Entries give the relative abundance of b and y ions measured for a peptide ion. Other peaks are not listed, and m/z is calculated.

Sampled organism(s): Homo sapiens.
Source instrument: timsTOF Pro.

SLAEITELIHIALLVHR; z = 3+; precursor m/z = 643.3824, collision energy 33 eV
411.25 / 46% [y(3)+]; 479.80 / 81% [y(8)++]; 637.41 / 100% [y(5)+]; 707.93 / 58% [y(12)++]; 708.45 / 54% [y(6)+]; 764.47 / 64% [y(13)++]; 821.54 / 20% [y(7)+]; 864.51 / 70% [y(15)++]
958.59 / 100% [y(8)+]; 1071.68 / 39% [y(9)+]

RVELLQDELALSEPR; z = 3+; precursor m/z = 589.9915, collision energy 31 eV
256.18 / 92% [b(2)+]; 272.17 / 63% [y(2)+]; 488.25 / 84% [y(4)+]; 498.30 / 95% [b(4)+]; 601.33 / 100% [y(5)+]; 611.39 / 65% [b(5)+]; 672.37 / 55% [y(6)+]; 739.45 / 89% [b(6)+]
785.45 / 41% [y(7)+]; 854.47 / 47% [b(7)+]; 914.49 / 46% [y(8)+]; 983.52 / 54% [b(8)+]; 1096.60 / 36% [b(9)+]; 1167.64 / 26% [b(10)+]

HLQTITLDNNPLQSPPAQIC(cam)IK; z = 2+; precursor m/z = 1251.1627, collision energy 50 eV
379.21 / 80% [b(3)+]; 420.23 / 26% [y(3)+]; 533.31 / 49% [y(4)+]; 593.34 / 100% [b(5)+]; 694.39 / 64% [b(6)+]; 829.46 / 59% [y(7)+]; 922.50 / 34% [b(8)+]; 926.51 / 46% [y(8)+]
1013.54 / 86% [y(9)+]; 1150.59 / 48% [b(10)+]; 1488.78 / 31% [b(13)+]; 1575.81 / 79% [b(14)+]

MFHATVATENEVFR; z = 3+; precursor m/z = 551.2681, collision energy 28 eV
322.19 / 51% [y(2)+]; 416.18 / 100% [b(3)+]; 421.26 / 78% [y(3)+]; 483.24 / 73% [y(8)++]; 487.21 / 25% [b(4)+]; 550.30 / 86% [y(4)+]; 588.26 / 69% [b(5)+]; 664.34 / 59% [y(5)+]
687.33 / 29% [b(6)+]; 687.34 / 61% [y(12)++]; 758.37 / 67% [b(7)+]; 793.38 / 78% [y(6)+]; 859.41 / 70% [b(8)+]; 894.43 / 77% [y(7)+]; 965.47 / 62% [y(8)+]; 988.46 / 71% [b(9)+]

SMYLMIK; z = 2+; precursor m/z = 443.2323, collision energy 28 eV
219.08 / 56% [b(2)+]; 260.20 / 74% [y(2)+]; 391.24 / 52% [y(3)+]; 495.23 / 46% [b(4)+]; 504.32 / 36% [y(4)+]; 667.38 / 100% [y(5)+]; 798.43 / 7% [y(6)+]

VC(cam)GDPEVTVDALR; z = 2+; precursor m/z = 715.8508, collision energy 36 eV
260.11 / 72% [b(2)+]; 317.13 / 40% [b(3)+]; 432.15 / 53% [b(4)+]; 474.27 / 61% [y(4)+]; 658.25 / 63% [b(6)+]; 674.38 / 100% [y(6)+]; 757.32 / 67% [b(7)+]; 773.45 / 99% [y(7)+]
858.37 / 47% [b(8)+]; 902.49 / 47% [y(8)+]; 999.55 / 94% [y(9)+]; 1114.57 / 48% [y(10)+]; 1171.60 / 38% [y(11)+]; 1331.63 / 33% [y(12)+]

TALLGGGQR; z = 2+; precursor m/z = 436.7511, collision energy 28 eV
286.18 / 15% [b(3)+]; 303.18 / 10% [y(2)+]; 417.22 / 15% [y(4)+]; 456.28 / 2% [b(5)+]; 474.24 / 100% [y(5)+]; 587.33 / 92% [y(6)+]; 700.41 / 66% [y(7)+]; 771.45 / 16% [y(8)+]

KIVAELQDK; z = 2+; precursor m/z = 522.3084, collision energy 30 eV
262.14 / 79% [y(2)+]; 341.25 / 68% [b(3)+]; 390.20 / 60% [y(3)+]; 503.28 / 76% [y(4)+]; 541.33 / 57% [b(5)+]; 632.33 / 43% [y(5)+]; 654.42 / 40% [b(6)+]; 703.36 / 98% [y(6)+]
782.48 / 56% [b(7)+]; 802.43 / 100% [y(7)+]; 897.50 / 32% [b(8)+]; 915.51 / 35% [y(8)+]